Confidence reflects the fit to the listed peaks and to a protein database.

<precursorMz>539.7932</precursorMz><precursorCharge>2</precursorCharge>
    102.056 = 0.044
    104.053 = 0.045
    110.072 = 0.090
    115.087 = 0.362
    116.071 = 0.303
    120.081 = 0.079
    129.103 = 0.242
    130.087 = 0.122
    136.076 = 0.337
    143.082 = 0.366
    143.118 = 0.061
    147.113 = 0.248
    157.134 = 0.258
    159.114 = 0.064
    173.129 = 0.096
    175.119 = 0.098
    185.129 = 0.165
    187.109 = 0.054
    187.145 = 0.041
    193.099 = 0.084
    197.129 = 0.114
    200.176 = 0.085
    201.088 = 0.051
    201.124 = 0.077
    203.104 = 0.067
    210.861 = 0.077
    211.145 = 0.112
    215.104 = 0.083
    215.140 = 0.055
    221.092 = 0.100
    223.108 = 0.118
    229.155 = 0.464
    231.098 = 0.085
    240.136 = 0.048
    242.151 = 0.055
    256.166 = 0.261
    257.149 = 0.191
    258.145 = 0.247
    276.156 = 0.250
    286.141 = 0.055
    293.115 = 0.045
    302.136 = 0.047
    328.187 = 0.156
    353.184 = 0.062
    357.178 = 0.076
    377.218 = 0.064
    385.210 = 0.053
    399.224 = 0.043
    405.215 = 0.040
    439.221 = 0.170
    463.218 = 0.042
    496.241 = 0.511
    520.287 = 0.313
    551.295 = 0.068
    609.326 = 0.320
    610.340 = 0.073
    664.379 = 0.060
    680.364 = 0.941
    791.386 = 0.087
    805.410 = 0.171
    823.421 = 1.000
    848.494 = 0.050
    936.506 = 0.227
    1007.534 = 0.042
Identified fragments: 823.42 -> y7, 680.36 -> y6, 496.24 -> y4, 229.16 -> IE[Methyl]-28 internal, 143.08 -> b2, 115.09 -> a2, 136.08 -> Y immonium, 609.33 -> y5, 256.17 -> b3, 157.13 -> AI-28 internal, 276.16 -> y2, 147.11 -> y1, 258.15 -> y2-18, 129.10 -> y1-18, 936.51 -> y8, 257.15 -> IE[Methyl] internal, 805.41 -> y7-18, 439.22 -> y3, 185.13 -> AI internal, 328.19 -> AIE[Methyl] internal, 130.09 -> y1-17, 221.09 -> GY internal, 193.10 -> GY-28 internal, 215.10 -> E[Methyl]A internal, 242.15 -> ALG internal, 187.11 -> E[Methyl]A-28 internal, 385.21 -> E[Methyl]ALG internal, 293.12 -> YE internal, 102.06 -> E immonium, 399.22 -> b4, 463.22 -> LGYE internal, 1007.53 -> y9, 405.22 -> ALGY internal
Match: AAIE[Methyl]ALGYEK - high
Modified residues: methylation on E4
Chemical formula: C49H79N11O16
Calculated monoisotopic mass: 1077.5706 Da
From protein: Arginine--tRNA ligase (argS, P46906)
Location: 352-361
Organism: Bacillus subtilis
Measured neutral mass: 1077.572 Da

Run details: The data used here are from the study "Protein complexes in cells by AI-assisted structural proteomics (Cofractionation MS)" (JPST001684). Organism(s): Bacillus subtilis subsp. subtilis str. 168. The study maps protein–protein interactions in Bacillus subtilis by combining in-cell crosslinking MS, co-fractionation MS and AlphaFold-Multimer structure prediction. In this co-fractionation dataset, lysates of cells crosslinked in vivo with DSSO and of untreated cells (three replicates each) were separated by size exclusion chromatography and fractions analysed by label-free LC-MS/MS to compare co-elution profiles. Conditions of this sample: strain: 168. Digest: trypsin. MS/MS acquired on Q Exactive.